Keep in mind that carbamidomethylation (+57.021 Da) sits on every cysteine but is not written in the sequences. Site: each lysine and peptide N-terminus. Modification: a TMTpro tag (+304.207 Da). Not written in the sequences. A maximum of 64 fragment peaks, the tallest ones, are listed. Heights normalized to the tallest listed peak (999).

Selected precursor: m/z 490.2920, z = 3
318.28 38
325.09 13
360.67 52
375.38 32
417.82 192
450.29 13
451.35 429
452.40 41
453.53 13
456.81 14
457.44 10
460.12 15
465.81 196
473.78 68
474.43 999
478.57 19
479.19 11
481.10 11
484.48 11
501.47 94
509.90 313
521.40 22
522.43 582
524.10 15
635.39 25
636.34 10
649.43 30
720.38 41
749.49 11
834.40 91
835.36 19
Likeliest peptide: SQEANLAK
Reliability: secure
Modified residues: only the fixed ones
Formula: C51[13C]14H111N13[15N]4O20
Calculated monoisotopic mass: 1467.8542 Da
Mass error: -0.0 ppm
Intensity explained: 85%
Bond coverage: 5 of 7
Source protein: Emopamil-binding protein-like (Ebpl, Q9D0P0)
Location: 196-203
Measured neutral mass: 1467.854 Da
Peptide ends: one end was not made by the enzyme
Order not shown by the fragments: S1-E3
Peak assignments:
* 318.28 = y(3)++
* 360.67 = b(4)++
* 375.38 = y(4)++
* 417.82 = b(5)++
* 451.35 = y(1)
* 452.40 = y(1) iso1
* 474.43 = b(6)++
* 509.90 = b(7)++
* 522.43 = y(2)
* 635.39 = y(3)
* 636.34 = y(3) iso1
* 649.43 = b(3)
* 720.38 = b(4)
* 749.49 = y(4)
* 834.40 = b(5)
* 835.36 = b(5) iso1

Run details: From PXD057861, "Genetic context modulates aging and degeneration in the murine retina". The sample was sourced from Mus musculus. Proteomics part of a multi-omics study of retinal aging across nine genetically diverse mouse strains (C57BL/6J, 129S1/SvImJ, NZO/HlLtJ, WSB/EiJ, CAST/EiJ, PWK/PhJ, NOD/ShiLtJ, A/J, BALB/cJ) at 4, 12 and 18+ months in both sexes. Retinal samples were randomized into TMTpro 16-plex multiplexes with a pooled carrier channel, so each run mixes strains and ages. The sample: material: retina; mixed conditions: nine mouse strains at 4, 12 and 18 months, both sexes, plus pooled carrier channel. Enzymatic digestion was performed using trypsin. Instrument: Orbitrap Eclipse, CID. Low-resolution MS/MS; allow 0.5 m/z on fragment masses.